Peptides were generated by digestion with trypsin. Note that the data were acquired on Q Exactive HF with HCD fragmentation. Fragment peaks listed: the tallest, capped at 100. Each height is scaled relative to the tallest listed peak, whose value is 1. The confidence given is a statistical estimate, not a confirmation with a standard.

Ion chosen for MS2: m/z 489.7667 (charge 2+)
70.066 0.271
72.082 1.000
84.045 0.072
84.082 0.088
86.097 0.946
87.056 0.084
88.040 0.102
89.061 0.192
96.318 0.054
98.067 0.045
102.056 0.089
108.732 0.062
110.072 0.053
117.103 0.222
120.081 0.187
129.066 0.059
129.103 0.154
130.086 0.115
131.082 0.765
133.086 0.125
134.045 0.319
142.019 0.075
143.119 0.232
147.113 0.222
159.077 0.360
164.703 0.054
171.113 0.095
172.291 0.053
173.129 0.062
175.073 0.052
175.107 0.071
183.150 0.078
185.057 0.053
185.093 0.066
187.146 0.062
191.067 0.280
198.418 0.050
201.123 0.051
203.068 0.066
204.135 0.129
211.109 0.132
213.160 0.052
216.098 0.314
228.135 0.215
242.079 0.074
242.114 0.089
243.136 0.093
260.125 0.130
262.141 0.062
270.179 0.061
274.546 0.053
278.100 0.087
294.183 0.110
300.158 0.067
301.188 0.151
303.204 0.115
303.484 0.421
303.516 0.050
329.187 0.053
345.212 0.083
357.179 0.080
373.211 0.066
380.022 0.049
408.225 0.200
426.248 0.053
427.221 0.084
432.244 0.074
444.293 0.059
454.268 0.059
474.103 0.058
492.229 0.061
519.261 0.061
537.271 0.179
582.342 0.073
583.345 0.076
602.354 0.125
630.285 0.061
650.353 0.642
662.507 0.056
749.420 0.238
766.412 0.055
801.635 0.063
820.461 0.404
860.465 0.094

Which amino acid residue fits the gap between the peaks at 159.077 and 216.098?
Spacing 57.021 -> glycine (G), residue mass 57.021.

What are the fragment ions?
147.113: y_1+ +K, 294.183: y_2+ +F, 408.225: y_3+ +N, 537.271: y_4+ +E, 650.353: y_5+ +L, 820.461: y_7+ +GI, 159.077: b_2+ +SA, 216.098: b_3+ +G, 329.187: b_4+ +I, 129.103: y_1-H2O+, 130.086: y_1-NH3+, 519.261: y_4-H2O+, 131.082: a_2+, 301.188: a_4+, 357.179: int(LEN), 84.045: imm E-H2O, 84.082: imm K-NH3, 86.097: imm L/I, 87.056: imm N, 102.056: imm E, 120.081: imm F

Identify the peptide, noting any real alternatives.
SAGILENFK
Match probability: 0.99
Not ruled out: n/a

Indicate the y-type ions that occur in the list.
y1, y2, y3, y4, y5 and y7.

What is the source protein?
Extracellular superoxide dismutase [Cu-Zn] (CCS-RA, C6TP82), residues 241 to 249 (shared; other genes: 2).

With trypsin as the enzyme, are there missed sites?
The peptide contains none.

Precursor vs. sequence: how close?
Taking 489.7664 as the calculated m/z, the error equals +0.7 ppm.